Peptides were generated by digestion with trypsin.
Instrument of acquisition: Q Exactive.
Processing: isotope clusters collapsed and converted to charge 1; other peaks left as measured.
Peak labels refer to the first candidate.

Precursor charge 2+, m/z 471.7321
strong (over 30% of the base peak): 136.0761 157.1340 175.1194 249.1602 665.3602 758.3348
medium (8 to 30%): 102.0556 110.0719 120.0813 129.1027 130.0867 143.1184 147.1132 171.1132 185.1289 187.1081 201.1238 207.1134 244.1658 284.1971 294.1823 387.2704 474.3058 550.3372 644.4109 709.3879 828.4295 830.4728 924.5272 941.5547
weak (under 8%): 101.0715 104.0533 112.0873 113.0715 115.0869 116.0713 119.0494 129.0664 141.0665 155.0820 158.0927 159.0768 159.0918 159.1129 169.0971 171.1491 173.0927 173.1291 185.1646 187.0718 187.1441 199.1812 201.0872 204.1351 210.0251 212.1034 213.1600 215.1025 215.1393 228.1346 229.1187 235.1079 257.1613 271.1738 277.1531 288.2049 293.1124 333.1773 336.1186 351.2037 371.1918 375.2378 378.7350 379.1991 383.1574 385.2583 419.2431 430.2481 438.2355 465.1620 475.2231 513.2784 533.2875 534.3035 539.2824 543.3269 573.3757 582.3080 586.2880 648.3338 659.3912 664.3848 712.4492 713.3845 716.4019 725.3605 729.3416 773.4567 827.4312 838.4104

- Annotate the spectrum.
  147.1132 = y1 +K, 294.1823 = y2 +F, 586.2880 = y4 +YE, 758.3348 = y6 +GD, 185.1289 = b2 +AL, 129.1027 = y1-H2O, 130.0867 = y1-NH3, 277.1531 = y2-NH3, 157.1340 = a2, 336.1186 = GDY internal, 465.1620 = GDYE internal, 102.0556 = Imm-E, 120.0813 = Imm-F, 136.0761 = Imm-Y

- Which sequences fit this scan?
    ALGDYEFK - 85%

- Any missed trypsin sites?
  The peptide contains none.

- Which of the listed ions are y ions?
  y1, y2, y4 and y6.

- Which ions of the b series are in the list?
  b2.